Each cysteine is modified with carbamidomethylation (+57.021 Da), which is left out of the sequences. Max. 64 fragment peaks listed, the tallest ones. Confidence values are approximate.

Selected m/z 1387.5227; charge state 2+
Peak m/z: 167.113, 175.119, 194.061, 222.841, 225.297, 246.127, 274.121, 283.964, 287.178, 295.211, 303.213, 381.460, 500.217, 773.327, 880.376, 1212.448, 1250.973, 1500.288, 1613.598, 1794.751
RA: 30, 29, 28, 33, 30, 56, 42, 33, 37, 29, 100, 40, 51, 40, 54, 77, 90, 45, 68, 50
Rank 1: CIPSEWICDGDNDCGDMSDEDKR (prob. 0.90)
Mods: only the fixed ones | Chemical formula: C108H164N32O46S4 | Mass error: -1.9 ppm | Matched intensity: 58% | Backbone bonds with an ion: 7 of 22 | Protein: Low-density lipoprotein receptor-related protein 2 (LRP2, P98164) | Protein positions: 2918-2940 | Order taken from the database: C1-I2, P3-W6, I7-D9, G10-D13, C14-D16, M17-D21
Ions assigned: 175.119 = y1 +R; 303.213 = y2 +K; 880.376 = y7; 1212.448 = y10 +CGD; 1613.598 = y14; 1250.973 = y21 2+; 274.121 = b2 +CI; 773.327 = b6; 246.127 = a2

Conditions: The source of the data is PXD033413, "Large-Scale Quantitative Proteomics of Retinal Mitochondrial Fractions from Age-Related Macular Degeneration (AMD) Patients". Species: Homo sapiens. RPE pellets freeze/thawed, differential centrifugation to organelle-enriched fraction; surfactant cocktail extraction, precipitation, on-pellet tryptic digestion; nano-LC (65 cm C18, 180 min) Orbitrap Fusion Lumos DDA, HCD, 240k MS1 (IonStar label-free). Experimental condition: material: retinal pigment epithelium, organelle-enriched fraction; clinical group: early AMD (Minnesota Grading System stage 2). Proteins were digested with trypsin. MS used: Orbitrap Fusion Lumos.